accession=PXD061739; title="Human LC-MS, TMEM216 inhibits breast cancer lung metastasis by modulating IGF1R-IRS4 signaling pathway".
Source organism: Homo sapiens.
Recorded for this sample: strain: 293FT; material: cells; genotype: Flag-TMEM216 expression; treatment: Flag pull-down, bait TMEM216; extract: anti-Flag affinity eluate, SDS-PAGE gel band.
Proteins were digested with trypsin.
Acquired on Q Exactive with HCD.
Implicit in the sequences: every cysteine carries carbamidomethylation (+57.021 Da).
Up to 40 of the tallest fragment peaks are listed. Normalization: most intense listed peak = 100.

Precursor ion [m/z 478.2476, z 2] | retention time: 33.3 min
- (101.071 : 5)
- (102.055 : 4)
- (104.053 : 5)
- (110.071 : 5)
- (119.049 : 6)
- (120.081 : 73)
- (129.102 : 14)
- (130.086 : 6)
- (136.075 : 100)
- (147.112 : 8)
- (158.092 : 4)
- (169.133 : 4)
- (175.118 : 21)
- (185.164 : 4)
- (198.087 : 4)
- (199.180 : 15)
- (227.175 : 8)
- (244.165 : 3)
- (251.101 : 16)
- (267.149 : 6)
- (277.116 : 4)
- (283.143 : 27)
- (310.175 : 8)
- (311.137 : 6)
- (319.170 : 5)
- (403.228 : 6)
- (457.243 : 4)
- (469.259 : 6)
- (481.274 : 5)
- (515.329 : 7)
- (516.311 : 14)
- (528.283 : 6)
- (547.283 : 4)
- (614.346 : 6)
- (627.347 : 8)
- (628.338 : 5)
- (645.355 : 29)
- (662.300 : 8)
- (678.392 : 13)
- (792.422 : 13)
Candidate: YFELVER [uncertain]; else YFELEVR [uncertain]
Different peptides fit this precursor.
Labelled peaks (first sequence):
imm. E 102.06
imm. F 120.08
imm. Y 136.08
y1-NH3+ 158.09
y1+ 175.12
internal FE 277.12
a2+ 283.14
b2+ 311.14
y3+ 403.23
y4+ 516.31
y5-H2O+ 627.35
y5+ 645.36
y6+ 792.42